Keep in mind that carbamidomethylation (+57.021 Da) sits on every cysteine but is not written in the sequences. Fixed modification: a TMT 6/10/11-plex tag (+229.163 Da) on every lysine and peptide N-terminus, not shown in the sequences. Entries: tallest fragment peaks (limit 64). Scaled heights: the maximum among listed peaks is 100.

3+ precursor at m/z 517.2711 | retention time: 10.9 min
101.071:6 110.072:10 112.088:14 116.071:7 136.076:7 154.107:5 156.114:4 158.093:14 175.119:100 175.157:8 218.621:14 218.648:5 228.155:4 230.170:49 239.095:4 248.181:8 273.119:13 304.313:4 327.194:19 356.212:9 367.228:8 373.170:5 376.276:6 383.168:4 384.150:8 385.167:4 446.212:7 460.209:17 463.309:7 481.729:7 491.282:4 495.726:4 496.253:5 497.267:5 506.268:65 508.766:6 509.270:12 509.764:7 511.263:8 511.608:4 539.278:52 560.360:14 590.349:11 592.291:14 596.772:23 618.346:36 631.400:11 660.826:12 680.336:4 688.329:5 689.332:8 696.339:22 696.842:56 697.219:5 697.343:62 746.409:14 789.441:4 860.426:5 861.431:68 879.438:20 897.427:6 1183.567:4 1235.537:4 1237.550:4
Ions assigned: y1 376.276 | y2 463.309 | y3 560.360 | y4 631.400 | y8^2 506.268 | y10 1183.567 | y10^2 592.291 | b1 367.228 | b3 539.278 | b7^2 460.209 | b8^2 495.726 | y8-H2O^2 497.267 | precursor-H2O^3 511.263 | immonium H 110.072 | cleaved tag 230.170
Best hit: HGDAASEAPSK, carrying a sodium ion in place of a proton (+21.982 Da) at an undetermined site
Estimated probability: 0.90
Protein: Chromogranin-A (Chga, P10354)
Protein's organism: Rattus norvegicus

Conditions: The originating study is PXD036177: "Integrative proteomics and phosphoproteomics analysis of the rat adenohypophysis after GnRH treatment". The sample was obtained from Rattus norvegicus. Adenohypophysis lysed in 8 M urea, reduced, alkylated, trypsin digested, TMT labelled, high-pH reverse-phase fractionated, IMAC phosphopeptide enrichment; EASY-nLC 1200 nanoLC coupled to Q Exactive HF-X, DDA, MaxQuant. Conditions of this sample: material: adenohypophysis; multiplexed conditions: negative control and GnRH (gonadorelin) treated. The protein sample was treated with trypsin for digestion. Dissociation method: HCD.